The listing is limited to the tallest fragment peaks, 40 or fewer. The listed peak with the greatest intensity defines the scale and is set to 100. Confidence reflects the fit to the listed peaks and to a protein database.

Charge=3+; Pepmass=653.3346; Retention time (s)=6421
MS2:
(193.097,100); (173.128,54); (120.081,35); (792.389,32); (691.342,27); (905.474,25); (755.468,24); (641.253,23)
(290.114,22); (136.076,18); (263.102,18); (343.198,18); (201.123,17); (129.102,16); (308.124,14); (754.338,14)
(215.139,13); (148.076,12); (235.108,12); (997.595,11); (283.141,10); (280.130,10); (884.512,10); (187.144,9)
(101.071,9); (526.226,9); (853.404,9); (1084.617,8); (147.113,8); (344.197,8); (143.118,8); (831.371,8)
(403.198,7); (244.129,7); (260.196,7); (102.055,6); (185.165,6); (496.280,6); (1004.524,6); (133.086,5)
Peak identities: y1 +K at 147.113, y2 +D[-18.0106] at 244.129, y3 +V at 343.198, y6 +GYQ at 691.342, y7 +T at 792.389, y8 +L at 905.474, b2 +SL at 201.123, y1-H2O at 129.102, a2 at 173.128, internal PGQ at 283.141, internal PGQNE at 526.226, internal PGQNED at 641.253, Q immonium at 101.071, E immonium at 102.055, Y immonium at 136.076
Likeliest peptide: SLPGQNEDLVLTGYQVD[-18.0106]K
Conf.: 40%
Observed mass: 1956.982 Da

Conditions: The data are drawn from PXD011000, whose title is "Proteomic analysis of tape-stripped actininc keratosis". Organism: Homo sapiens. Experimental condition: material: skin stratum corneum (tape strip); clinical group: normal skin. Peptides were generated by digestion with trypsin. For these measurements the instrument was Q Exactive and fragmentation was done by HCD.